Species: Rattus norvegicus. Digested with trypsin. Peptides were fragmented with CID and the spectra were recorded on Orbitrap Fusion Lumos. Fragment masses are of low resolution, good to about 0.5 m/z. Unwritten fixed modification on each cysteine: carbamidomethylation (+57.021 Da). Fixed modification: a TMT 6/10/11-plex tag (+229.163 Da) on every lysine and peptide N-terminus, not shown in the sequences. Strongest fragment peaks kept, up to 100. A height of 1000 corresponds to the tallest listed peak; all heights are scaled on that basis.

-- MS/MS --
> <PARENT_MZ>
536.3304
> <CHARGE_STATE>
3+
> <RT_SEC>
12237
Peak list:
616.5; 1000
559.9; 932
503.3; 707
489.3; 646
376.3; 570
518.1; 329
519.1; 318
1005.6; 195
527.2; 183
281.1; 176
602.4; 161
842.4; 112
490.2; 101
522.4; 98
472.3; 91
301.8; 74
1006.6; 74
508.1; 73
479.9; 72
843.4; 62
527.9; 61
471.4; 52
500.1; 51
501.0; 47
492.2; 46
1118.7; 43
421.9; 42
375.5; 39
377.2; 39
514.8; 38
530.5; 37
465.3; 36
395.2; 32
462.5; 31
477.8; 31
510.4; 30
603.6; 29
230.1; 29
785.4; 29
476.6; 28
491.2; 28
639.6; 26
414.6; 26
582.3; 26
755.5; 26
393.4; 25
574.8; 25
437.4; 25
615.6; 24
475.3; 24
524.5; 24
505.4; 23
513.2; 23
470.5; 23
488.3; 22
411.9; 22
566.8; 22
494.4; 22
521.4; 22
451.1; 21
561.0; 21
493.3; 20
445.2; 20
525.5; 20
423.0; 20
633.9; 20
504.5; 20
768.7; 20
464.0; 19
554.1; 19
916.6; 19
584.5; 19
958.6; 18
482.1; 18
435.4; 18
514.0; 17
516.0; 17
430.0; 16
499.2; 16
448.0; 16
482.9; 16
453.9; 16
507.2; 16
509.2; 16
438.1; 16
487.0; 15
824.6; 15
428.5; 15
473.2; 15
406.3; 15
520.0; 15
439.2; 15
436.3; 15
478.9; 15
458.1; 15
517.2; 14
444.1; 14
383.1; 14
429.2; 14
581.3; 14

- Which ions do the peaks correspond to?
  376.3 y1 +K, 489.3 y2 +I, 602.4 y3 +L, 411.9 y5²⁺ +GY, 785.4 b5, 842.4 b6 +G, 503.3 b7²⁺ +Y, 1118.7 b8 +L, 559.9 b8²⁺, 616.5 b9²⁺ +I, 472.3 y2-NH3, 1005.6 b7 or y7-NH3, 377.2 y1 iso1, 473.2 y2-NH3 iso1, 490.2 y2 iso1, 843.4 b6 iso1

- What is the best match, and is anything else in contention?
  1. ILEEAGYLIK - confident, 98%

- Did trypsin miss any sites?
  Missed cleavages: none.

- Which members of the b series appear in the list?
  b5, b6, b7, b8 and b9.

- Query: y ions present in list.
  y1, y2, y3 and y5.

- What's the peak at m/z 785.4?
  m/z 785.4 is b5: the first 5 residues (ILEEA), charge 1+.